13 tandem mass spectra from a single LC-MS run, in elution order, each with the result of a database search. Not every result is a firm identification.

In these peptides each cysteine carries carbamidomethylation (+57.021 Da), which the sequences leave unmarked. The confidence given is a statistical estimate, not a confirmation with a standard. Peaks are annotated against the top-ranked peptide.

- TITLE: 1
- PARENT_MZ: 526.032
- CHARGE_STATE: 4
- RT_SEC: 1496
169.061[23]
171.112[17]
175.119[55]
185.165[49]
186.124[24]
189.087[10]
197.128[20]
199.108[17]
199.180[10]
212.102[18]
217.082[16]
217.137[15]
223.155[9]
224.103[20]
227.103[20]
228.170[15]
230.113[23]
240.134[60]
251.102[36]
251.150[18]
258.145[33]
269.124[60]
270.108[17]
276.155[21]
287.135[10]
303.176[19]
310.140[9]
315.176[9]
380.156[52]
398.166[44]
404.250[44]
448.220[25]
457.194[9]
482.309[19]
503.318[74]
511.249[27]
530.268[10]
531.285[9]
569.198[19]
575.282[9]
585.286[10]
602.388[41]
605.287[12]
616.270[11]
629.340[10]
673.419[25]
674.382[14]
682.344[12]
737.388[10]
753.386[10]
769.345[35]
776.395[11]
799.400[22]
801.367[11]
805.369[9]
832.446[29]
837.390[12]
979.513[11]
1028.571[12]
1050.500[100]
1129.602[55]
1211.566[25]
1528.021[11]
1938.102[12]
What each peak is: {"276.155": "y2 +EK", "404.250": "y3 +K", "503.318": "y4 +V", "602.388": "y5 +V", "673.419": "y6 +A", "1129.602": "y10", "737.388": "y13++ +SEK", "258.145": "y2-H2O", "169.061": "b2-H2O", "270.108": "b3-H2O", "398.166": "b4-H2O", "511.249": "b5-H2O", "269.124": "int(GTQ-H2O)", "287.135": "int(GTQ)", "457.194": "int(PETE)"}
Call: EGTQLVSEKPETEAVVKEK [0.90]
Matched intensity: 33%
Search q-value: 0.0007
Neutral mass: 2100.099 Da

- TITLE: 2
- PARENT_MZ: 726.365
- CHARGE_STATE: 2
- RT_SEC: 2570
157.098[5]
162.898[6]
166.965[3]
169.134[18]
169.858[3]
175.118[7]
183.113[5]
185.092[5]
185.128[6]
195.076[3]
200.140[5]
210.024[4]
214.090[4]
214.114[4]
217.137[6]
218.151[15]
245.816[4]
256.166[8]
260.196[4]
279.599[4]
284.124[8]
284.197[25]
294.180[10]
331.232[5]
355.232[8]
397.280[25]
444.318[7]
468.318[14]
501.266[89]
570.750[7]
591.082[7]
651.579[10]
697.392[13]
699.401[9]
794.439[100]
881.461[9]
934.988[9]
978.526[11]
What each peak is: {"218.151": "y2 +AK", "501.266": "y5 +PGE", "697.392": "y7 +PV", "794.439": "y8 +P", "881.461": "y9 +S", "978.526": "y10 +P", "200.140": "y2-H2O", "217.137": "a2", "157.098": "int(PS-CO)", "185.092": "int(PS)", "284.124": "int(PGE)", "294.180": "int(PPV)"}
Call: IMDNPSPPVPGEAK [0.90]
Matched intensity: 57%
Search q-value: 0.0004
Neutral mass: 1450.715 Da

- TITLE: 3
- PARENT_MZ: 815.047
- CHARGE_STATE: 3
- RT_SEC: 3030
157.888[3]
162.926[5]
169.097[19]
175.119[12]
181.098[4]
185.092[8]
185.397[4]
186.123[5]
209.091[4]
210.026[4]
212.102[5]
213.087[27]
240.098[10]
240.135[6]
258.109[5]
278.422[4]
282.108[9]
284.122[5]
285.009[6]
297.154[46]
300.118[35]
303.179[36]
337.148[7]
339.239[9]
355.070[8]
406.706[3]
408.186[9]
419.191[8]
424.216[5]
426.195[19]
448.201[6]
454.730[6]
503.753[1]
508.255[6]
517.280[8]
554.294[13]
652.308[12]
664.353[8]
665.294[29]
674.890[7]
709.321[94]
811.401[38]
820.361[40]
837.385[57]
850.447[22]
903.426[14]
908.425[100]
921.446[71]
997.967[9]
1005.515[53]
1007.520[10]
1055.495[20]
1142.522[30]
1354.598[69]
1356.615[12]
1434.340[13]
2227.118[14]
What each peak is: {"175.119": "y1 +R", "303.179": "y2 +Q", "652.308": "y5 +GYE", "709.321": "y6 +G", "837.385": "y7 +Q", "419.191": "y7++", "908.425": "y8 +A", "1055.495": "y9 +F", "1142.522": "y10 +S", "1354.598": "y12 +PD", "240.098": "b2 +(-17.03)-QQ", "337.148": "b3 +P", "408.186": "b4 +A", "665.294": "b6 +QE", "921.446": "b8 +KQ", "820.361": "y7-NH3", "903.426": "b8-H2O", "997.967": "b19-NH3++", "212.102": "a2", "169.097": "int(PA)", "185.092": "int(PD-CO)", "213.087": "int(PD)", "258.109": "int(QE)", "282.108": "int(PDS-H2O)", "284.122": "int(APD)", "297.154": "int(QPA)", "300.118": "int(PDS)", "426.195": "int(PAQE)", "554.294": "int(PAQEK)"}
Call: (-17.03)-QQPAQEKQPAPDSFAQGGYEQR [0.99]
Matched intensity: 75%
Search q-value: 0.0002
Neutral mass: 2442.119 Da

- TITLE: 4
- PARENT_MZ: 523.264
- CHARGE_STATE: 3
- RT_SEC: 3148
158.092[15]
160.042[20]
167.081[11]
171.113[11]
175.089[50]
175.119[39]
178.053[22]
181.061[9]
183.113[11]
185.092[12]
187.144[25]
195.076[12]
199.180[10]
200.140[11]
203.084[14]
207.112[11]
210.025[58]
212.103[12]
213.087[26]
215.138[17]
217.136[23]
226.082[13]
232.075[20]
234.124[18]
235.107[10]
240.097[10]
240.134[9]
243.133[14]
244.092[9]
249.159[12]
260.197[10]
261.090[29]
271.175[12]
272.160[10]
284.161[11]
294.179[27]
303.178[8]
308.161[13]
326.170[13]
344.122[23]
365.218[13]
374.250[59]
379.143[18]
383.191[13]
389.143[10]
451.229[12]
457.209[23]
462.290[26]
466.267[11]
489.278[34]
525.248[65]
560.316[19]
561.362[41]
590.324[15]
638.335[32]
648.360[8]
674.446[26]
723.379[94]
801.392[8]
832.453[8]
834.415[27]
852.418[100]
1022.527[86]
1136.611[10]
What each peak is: {"175.119": "y1 +R", "374.250": "y3 +KA", "489.278": "y4 +D", "560.316": "y5 +A", "723.379": "y6 +Y", "852.418": "y7 +E", "1022.527": "y9 +GI", "203.084": "b2 +AM", "158.092": "y1-NH3", "834.415": "y7-H2O", "175.089": "a2", "272.160": "int(TLG)"}
Call: AMETLGIEYADKAR [0.99]
Matched intensity: 38%
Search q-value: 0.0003
Neutral mass: 1566.770 Da

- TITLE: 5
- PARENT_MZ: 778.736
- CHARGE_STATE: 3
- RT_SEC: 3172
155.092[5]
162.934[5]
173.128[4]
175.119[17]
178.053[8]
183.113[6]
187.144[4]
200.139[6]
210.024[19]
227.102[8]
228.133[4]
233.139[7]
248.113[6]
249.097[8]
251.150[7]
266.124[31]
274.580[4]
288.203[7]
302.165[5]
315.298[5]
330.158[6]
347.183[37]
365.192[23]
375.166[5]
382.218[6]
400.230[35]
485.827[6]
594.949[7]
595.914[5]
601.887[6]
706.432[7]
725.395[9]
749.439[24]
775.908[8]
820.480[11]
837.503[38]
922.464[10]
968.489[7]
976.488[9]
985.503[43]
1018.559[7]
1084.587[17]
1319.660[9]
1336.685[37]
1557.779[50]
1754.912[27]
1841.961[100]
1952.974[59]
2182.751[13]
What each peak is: {"175.119": "y1 +R", "400.230": "y4 +PAG", "837.503": "y8", "1336.685": "y13", "725.395": "y14++ +L", "775.908": "y15++ +T", "1754.912": "y17 +GF", "1841.961": "y18 +S", "985.503": "y19++ +Q", "228.133": "b2 +NL", "365.192": "b3 +H", "382.218": "y4-H2O", "749.439": "y7-NH3", "820.480": "y8-NH3", "1319.660": "y13-NH3", "1952.974": "y19-NH3", "976.488": "y19-H2O++", "347.183": "b3-H2O", "200.139": "a2", "227.102": "int(PE)", "251.150": "int(LH)", "266.124": "int(HQ)"}
Call: NLHQSGFTLSGPEEAPIRPAGR [0.90]
Matched intensity: 69%
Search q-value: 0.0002
Neutral mass: 2333.186 Da

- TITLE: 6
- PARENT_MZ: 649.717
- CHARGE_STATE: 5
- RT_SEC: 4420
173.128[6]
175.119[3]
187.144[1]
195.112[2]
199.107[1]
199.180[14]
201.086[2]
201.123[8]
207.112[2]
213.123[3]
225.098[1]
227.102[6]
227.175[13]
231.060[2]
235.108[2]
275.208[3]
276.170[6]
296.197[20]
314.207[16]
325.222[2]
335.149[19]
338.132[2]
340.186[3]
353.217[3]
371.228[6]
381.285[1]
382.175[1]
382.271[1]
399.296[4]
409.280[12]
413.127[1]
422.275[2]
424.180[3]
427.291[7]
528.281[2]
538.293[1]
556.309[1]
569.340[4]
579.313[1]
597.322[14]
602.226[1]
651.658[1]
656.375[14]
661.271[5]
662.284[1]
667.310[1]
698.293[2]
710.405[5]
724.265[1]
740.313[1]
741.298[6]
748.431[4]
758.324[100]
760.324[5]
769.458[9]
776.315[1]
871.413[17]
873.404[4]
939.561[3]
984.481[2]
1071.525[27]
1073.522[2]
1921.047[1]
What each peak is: {"275.208": "y2 +KK", "422.275": "y3 +F", "569.340": "y4 +F", "656.375": "y5 +S", "769.458": "y6 +I", "939.561": "y8 +GL", "371.228": "b3 +KIE", "597.322": "b5 +PE", "710.405": "b6 +L", "353.217": "b3-H2O", "579.313": "b5-H2O"}
Call: KIEPELQDDAEVHSHDCSTNGLISFFKK [0.90]
Matched intensity: 15%
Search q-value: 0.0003
Neutral mass: 3243.549 Da
Probable co-eluting peptide: LISILPPNDCR/2 at m/z 649.35, with y1 175.119, b2 227.175, b3 314.207, y2 335.149, b4 427.291, y5 661.271, y6 758.324, y9 1071.525

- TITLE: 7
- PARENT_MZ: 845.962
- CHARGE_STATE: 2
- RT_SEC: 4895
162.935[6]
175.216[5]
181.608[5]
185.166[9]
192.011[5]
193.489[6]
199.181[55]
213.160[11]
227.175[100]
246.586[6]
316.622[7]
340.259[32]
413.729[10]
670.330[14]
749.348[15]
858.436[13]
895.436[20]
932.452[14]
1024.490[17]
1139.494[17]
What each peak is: {"670.330": "y5", "895.436": "y7 +PQ", "1024.490": "y8 +E", "1139.494": "y9 +D", "227.175": "b2 +IL", "340.259": "b3 +L", "199.181": "a2", "185.166": "int(LV-CO)", "213.160": "int(LV)"}
Call: ILLVIDEPQHEWAK [0.90]
Matched intensity: 74%
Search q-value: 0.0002
Neutral mass: 1689.909 Da

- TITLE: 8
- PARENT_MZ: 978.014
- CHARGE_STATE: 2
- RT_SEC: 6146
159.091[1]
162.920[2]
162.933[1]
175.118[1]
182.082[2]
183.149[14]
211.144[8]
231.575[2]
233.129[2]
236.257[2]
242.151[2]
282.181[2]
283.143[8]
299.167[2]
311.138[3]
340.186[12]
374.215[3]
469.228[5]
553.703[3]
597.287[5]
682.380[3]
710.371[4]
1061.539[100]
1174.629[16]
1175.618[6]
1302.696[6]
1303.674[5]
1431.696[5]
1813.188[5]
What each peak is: {"175.118": "y1 +R", "374.215": "y3 +AQ", "1061.539": "y9", "1174.629": "y10 +L", "1302.696": "y12 +GA", "1431.696": "y13 +E", "282.181": "b3 +IAP", "710.371": "b7", "682.380": "a7", "183.149": "int(PL-CO)", "211.144": "int(PL)", "242.151": "int(GAL)", "340.186": "int(PLE)", "469.228": "int(PLEE)", "597.287": "int(PLEEGA)"}
Call: IAPLEEGALPYNLAEAQR [0.90]
Matched intensity: 81%
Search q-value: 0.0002
Neutral mass: 1954.013 Da

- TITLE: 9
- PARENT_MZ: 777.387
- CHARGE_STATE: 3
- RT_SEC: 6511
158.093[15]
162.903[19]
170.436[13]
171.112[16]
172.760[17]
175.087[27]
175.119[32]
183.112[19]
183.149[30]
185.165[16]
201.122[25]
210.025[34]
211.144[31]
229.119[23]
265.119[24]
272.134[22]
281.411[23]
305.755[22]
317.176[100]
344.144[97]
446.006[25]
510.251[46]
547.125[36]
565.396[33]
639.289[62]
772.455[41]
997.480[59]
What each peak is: {"175.119": "y1 +R", "510.251": "y4 +FMG", "639.289": "y5 +E", "997.480": "y8 +ETK", "229.119": "b2 +ID", "344.144": "b3 +D", "158.093": "y1-NH3", "201.122": "a2"}
Call: IDDLKTYLWNAETKEFMGR [0.90]
Matched intensity: 40%
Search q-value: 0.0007
Neutral mass: 2329.139 Da

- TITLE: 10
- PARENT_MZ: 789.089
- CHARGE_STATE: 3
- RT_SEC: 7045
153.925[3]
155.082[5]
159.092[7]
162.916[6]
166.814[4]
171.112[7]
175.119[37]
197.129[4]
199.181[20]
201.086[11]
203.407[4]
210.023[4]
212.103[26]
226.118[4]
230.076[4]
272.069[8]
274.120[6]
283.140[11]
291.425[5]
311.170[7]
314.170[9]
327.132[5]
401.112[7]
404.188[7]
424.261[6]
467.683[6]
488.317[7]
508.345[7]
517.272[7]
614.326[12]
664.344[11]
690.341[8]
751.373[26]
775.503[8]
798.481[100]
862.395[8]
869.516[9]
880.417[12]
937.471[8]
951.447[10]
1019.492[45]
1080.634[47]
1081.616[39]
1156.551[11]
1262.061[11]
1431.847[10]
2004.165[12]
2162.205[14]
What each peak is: {"175.119": "y1 +R", "488.317": "y4 +LVT", "798.481": "y7 +PNV", "869.516": "y8 +A", "201.086": "b2 +EA", "314.170": "b3 +L", "283.140": "int(PNA)", "311.170": "int(PNV)", "327.132": "int(DPN)"}
Call: EALLGGCTVVAVDPNAPNVLVTR [0.90]
Matched intensity: 30%
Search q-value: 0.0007
Neutral mass: 2364.245 Da

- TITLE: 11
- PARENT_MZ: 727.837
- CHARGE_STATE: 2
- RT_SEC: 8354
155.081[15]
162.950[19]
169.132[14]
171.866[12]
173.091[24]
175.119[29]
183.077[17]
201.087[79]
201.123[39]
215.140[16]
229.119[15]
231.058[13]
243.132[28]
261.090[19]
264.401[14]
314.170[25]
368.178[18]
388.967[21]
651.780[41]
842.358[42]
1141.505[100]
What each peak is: {"175.119": "y1 +R", "842.358": "y6", "1141.505": "y9 +EAV", "201.087": "b2 +EA", "314.170": "b3 +I", "183.077": "b2-H2O", "173.091": "a2", "215.140": "int(IE-CO)", "243.132": "int(IE)", "261.090": "int(ME)"}
Call: EAIEAVMEMFER [0.90]
Matched intensity: 63%
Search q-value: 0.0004
Neutral mass: 1453.659 Da

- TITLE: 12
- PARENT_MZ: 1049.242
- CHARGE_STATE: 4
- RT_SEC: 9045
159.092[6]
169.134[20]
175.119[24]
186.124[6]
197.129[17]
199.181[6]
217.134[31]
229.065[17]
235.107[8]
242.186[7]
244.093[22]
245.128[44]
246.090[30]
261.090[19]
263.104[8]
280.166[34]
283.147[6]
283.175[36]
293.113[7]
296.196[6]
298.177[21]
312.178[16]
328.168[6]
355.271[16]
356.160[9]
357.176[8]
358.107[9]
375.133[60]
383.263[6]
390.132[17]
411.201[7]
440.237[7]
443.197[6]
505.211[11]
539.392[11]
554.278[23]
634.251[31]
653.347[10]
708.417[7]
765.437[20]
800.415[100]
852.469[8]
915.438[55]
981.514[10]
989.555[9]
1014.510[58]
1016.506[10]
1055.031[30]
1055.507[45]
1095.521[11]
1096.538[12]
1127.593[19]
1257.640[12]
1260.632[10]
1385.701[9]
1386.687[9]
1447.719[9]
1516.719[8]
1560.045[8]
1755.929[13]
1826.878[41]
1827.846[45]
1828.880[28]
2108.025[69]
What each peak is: {"175.119": "y1 +R", "312.178": "y2 +H", "440.237": "y3 +Q", "554.278": "y4 +N", "653.347": "y5 +V", "800.415": "y6 +F", "915.438": "y7 +D", "1014.510": "y8 +V", "1127.593": "y9 +I", "1826.878": "y15", "246.090": "b2 +MN", "375.133": "b3 +E", "229.065": "b2-NH3", "358.107": "b3-NH3", "280.166": "int(PVT-H2O)", "283.175": "int(PGK)", "298.177": "int(PVT)", "357.176": "int(NEI)", "390.132": "int(MEE)", "505.211": "int(EPFM)", "634.251": "int(PFMEE)"}
Call: MNEIDFYEPFMEEPVTIPGKPNTEEEIVDFVNQHR [0.90]
Matched intensity: 49%
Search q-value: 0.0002
Neutral mass: 4192.939 Da

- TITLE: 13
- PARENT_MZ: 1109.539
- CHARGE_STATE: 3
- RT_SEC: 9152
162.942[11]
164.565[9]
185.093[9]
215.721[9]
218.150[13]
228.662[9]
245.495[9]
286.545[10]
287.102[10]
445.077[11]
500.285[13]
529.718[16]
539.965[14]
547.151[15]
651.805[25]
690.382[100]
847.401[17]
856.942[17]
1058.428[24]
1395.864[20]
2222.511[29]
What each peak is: {"218.150": "y2 +AK", "690.382": "y6", "1058.428": "b9", "529.718": "b9++", "847.401": "b16-H2O++"}
Call: VDNHSDFQDIASVVAITQTYTTTEPFIDAK [0.60] or none of these [0.40]
Neutral mass: 3325.595 Da

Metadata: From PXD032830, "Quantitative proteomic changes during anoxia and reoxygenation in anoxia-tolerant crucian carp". Sample details: organism: Carassius carassius. The peptides result from digestion with trypsin. Recorded on Q Exactive.